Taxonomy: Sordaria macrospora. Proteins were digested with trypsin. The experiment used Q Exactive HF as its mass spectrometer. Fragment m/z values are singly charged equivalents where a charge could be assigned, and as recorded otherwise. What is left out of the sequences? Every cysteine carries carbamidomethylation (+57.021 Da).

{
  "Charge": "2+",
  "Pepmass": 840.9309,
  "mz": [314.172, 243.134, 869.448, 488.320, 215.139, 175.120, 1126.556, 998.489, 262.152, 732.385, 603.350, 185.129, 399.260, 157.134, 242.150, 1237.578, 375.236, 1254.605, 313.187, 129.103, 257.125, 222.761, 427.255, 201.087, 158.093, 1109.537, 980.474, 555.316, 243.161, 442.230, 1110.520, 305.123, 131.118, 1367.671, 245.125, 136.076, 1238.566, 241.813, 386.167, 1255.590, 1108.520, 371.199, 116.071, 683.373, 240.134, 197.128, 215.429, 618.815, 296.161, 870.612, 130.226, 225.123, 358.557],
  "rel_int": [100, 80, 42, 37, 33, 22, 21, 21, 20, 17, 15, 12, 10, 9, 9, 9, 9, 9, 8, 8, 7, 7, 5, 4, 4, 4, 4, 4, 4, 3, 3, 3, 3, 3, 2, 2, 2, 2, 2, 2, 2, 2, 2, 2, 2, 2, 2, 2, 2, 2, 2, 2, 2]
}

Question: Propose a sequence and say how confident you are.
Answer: LEALQQEHEDLLSR [99%]

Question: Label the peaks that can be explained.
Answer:
| m/z | ion |
|---|---|
| 157.134 | internal-AL-28 |
| 158.093 | y1-17 |
| 175.120 | y1 |
| 185.129 | internal-AL |
| 201.087 | internal-EA |
| 215.139 | a2 |
| 225.123 | b2-18 |
| 242.150 | internal-LQ |
| 243.134 | b2 |
| 245.125 | y2-17 |
| 257.125 | internal-QQ |
| 262.152 | y2 |
| 296.161 | b3-18 |
| 313.187 | internal-ALQ |
| 314.172 | b3 |
| 375.236 | y3 |
| 386.167 | internal-QQE |
| 399.260 | a4 |
| 427.255 | b4 |
| 442.230 | internal-EALQ |
| 488.320 | y4 |
| 555.316 | b5 |
| 603.350 | y5 |
| 683.373 | b6 |
| 732.385 | y6 |
| 869.448 | y7 |
| 980.474 | y8-18 |
| 998.489 | y8 |
| 1109.537 | y9-17 |
| 1126.556 | y9 |
| 1237.578 | y10-17 |
| 1254.605 | y10 |